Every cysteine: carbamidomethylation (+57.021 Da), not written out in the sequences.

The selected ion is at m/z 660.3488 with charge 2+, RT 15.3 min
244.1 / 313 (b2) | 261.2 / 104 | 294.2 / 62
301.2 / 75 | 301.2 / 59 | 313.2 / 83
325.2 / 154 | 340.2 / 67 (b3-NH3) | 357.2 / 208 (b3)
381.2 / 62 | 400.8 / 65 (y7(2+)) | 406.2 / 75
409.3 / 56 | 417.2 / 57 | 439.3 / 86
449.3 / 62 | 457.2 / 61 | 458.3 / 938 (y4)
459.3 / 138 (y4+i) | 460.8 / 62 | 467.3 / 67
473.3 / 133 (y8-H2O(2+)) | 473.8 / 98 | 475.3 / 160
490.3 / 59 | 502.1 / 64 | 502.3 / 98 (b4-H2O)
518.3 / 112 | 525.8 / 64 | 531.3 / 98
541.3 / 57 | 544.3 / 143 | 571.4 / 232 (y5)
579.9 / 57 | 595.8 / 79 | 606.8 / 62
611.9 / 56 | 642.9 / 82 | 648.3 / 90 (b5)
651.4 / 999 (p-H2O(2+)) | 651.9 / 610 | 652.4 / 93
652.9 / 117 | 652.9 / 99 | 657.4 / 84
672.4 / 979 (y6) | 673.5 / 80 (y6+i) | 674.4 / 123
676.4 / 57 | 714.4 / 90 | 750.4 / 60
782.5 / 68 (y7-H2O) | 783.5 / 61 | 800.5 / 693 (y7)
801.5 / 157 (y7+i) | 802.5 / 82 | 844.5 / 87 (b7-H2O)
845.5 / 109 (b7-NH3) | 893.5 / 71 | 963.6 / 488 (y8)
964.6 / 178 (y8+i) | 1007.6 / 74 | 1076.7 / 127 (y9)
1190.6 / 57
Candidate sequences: {"QDIYQTLPVSR": 0.99}
Mods: none
Chemical formula: C58H94N16O19
Calculated monoisotopic mass: 1318.6881 Da
Precursor mass error: -3.8 ppm
Cleavages seen: 6 of 10
Protein: Protein transport protein SFT2 (SFT2, P38166)
Taxon: Saccharomyces cerevisiae
Specificity: one end was not made by the enzyme
Order not shown by the fragments: Q1-D2, P8-R11

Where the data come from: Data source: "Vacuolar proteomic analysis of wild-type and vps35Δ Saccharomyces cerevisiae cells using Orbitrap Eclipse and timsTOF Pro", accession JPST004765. The sample is from Saccharomyces cerevisiae. The sample: strain: BY4741; material: isolated vacuoles; genotype: wild type; time: stationary phase. Proteins were digested with trypsin. Fragment tolerance: 0.5 m/z.